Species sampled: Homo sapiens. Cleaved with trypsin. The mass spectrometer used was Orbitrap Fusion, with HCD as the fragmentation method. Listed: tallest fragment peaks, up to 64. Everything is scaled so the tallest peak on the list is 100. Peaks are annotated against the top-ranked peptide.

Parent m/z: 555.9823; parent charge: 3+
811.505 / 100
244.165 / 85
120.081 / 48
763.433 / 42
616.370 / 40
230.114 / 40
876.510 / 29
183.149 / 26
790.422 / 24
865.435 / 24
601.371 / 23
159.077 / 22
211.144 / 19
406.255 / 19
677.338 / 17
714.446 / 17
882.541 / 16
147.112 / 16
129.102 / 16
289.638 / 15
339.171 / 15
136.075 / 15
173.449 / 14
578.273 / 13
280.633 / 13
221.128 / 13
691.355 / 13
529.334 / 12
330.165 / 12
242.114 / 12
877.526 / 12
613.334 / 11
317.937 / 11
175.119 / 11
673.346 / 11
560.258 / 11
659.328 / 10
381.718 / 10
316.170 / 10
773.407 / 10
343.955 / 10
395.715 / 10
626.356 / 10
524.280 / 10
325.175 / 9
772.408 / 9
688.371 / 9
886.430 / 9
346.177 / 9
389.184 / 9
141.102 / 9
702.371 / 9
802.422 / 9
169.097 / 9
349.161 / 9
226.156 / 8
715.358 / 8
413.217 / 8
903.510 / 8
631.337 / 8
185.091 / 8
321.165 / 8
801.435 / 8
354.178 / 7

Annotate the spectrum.
m/z 120.081: imm. F
m/z 129.102: y1-H2O+
m/z 147.112: y1+
m/z 183.149: a2+
m/z 211.144: b2+
m/z 226.156: y2-H2O+
m/z 244.165: y2+
m/z 346.177: b7++
m/z 349.161: PGGH internal
m/z 395.715: b8++
m/z 529.334: y5+
m/z 616.370: y6+
m/z 673.346: b7-H2O+
m/z 691.355: b7+
m/z 763.433: y7+
m/z 772.408: b8-H2O+
m/z 773.407: b8-NH3+
m/z 790.422: b8+
m/z 876.510: y8+
m/z 903.510: b9+

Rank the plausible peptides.
  LPGGHQTVLFSATLPK (secure, 99%)